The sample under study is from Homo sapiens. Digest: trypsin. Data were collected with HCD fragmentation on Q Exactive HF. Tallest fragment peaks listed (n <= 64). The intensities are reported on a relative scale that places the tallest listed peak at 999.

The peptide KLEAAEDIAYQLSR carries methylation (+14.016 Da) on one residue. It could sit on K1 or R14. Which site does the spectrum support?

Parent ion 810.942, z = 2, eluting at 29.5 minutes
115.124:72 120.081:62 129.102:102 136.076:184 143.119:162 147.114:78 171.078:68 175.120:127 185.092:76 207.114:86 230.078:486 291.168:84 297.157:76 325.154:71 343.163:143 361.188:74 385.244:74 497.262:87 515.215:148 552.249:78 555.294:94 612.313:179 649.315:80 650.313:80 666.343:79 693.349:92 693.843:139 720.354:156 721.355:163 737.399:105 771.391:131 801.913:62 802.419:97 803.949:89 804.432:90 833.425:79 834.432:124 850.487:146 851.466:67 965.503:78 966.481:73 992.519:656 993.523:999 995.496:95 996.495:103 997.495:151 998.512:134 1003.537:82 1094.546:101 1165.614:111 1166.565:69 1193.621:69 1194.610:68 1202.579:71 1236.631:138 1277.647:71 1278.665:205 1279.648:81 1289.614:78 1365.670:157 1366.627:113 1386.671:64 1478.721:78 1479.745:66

Answer: K1 (K(+14.02)LEAAEDIAYQLSR). Looking at y(7)+ at 850.487, y(11)+ at 1236.631 and y(12)+ at 1365.670, the match is with K1, not with R14.

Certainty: good, 90%
Fragment matches: a(1)+ at 115.12; immonium Y at 136.08; y(1)+ at 175.12; b(3)+ at 385.24; y(6)-NH3+ at 720.35; y(6)+ at 737.40; b(7)+ at 771.39; prec-H2O++ at 801.91; prec-NH3++ at 802.42; y(7)+ at 850.49; y(8)+ at 965.50; y(9)+ at 1094.55; y(11)+ at 1236.63; y(12)+ at 1365.67; y(13)+ at 1478.72